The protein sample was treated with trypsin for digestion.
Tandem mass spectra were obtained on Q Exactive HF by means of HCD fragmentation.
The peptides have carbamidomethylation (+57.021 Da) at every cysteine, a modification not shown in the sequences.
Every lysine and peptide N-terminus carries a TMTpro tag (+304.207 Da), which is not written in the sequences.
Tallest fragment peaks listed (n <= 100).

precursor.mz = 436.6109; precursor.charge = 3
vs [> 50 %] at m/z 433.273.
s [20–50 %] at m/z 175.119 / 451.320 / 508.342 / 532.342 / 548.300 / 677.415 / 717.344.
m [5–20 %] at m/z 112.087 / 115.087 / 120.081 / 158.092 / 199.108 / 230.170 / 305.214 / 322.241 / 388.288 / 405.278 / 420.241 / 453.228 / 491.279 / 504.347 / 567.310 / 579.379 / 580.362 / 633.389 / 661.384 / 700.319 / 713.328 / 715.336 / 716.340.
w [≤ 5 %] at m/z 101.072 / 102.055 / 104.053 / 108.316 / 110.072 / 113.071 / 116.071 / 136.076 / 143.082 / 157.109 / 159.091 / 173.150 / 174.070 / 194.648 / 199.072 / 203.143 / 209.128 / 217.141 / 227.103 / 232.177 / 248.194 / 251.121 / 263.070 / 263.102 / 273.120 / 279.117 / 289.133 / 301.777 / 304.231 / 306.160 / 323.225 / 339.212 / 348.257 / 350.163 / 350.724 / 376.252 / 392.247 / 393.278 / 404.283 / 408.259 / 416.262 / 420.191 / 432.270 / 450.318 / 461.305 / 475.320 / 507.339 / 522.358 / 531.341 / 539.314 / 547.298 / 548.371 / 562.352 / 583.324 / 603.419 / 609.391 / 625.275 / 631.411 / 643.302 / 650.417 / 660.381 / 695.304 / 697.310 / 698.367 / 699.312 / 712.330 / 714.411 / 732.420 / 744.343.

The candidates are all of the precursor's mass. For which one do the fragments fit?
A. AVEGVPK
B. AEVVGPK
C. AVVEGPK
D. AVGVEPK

(D)

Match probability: 90%
Labelled peaks: b3 = 532.342; y1 = 451.320; y3 = 677.415; whole tag = 305.214; a3 = 504.347; y3++ = 339.212; b4 = 631.411; b1 = 376.252; b2 = 475.320; y2-NH3 = 531.341; a1 = 348.257; y2 = 548.371; a4 = 603.419; immonium E = 102.055